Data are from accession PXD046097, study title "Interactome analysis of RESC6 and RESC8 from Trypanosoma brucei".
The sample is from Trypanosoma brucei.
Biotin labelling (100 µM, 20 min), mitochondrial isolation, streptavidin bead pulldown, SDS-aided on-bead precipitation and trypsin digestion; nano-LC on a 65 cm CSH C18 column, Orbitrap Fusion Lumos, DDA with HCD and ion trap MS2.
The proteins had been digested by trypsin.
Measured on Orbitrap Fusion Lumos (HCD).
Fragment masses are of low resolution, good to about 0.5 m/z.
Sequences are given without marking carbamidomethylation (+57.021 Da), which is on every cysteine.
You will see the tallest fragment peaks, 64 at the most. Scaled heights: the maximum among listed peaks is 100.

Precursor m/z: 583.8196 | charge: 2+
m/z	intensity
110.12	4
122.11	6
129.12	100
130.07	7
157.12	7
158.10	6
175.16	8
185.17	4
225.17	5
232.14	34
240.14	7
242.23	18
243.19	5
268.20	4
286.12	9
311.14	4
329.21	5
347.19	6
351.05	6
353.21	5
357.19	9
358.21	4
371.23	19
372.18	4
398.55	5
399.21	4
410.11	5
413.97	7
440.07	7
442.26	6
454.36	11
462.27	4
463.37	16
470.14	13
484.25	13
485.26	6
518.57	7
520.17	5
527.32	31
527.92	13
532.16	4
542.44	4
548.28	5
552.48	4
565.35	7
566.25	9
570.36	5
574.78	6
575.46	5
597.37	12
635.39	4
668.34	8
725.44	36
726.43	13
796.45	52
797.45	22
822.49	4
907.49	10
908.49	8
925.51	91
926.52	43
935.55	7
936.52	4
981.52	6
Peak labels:
mz,ion
110.12,immonium H
157.12,y1-H2O
175.16,y1
225.17,b2-NH3
232.14,y2
242.23,b2
329.21,y3-H2O
347.19,y3
353.21,b3-H2O
371.23,b3
372.18,b3 M+1
442.26,b4
454.36,y9-H2O(2+)
463.37,y9(2+)
484.25,y4
485.26,y4 M+1
527.32,y10(2+)
570.36,b6
597.37,y5
668.34,y6
725.44,y7
726.43,y7 M+1
796.45,y8
797.45,y8 M+1
907.49,y9-H2O or a9
925.51,y9
926.52,y9 M+1
935.55,b9
936.52,b9 M+1
Matches:
1) LKEAGALHDGR (near certain, 99%)
Elemental formula: C49H83N17O16
Intensity explained: 62%
Cleavages seen: 10 of 10
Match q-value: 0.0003
Precursor neutral mass: 1165.625 Da
Stretches of unproven order: none